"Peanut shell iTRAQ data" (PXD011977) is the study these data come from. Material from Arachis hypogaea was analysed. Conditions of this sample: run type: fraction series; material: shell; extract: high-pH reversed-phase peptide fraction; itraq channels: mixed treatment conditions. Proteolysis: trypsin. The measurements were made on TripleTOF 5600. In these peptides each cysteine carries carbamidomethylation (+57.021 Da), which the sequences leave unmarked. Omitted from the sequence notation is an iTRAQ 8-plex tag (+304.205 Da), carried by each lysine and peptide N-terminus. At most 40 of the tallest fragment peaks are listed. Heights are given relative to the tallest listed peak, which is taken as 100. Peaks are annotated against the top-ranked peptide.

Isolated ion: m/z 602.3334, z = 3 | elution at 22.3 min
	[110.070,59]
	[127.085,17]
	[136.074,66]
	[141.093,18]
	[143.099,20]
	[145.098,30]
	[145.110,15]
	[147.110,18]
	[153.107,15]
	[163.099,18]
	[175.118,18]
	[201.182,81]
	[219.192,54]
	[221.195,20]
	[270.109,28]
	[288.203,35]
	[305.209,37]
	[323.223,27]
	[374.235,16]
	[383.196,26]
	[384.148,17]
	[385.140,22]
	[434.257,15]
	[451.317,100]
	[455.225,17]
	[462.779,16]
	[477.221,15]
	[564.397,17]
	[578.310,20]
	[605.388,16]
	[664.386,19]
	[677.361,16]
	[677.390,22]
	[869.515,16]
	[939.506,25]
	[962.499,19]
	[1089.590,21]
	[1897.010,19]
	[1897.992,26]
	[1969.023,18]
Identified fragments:
175.12	y1
288.20	y2
434.26	b1
578.31	b3
677.39	b4
939.51	b6
677.36	y13-18^2+
110.07	imm. H
136.07	imm. Y
Best match: ESGVVYLVGHGDIR
Estimated probability: 90%
Share of listed intensity explained: 26% | Backbone bonds with an ion: 6 of 13 | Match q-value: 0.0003 | Precursor neutral mass: 1803.978 Da | Residues the ladder does not order: S2-G3, V5-Y6, L7-D12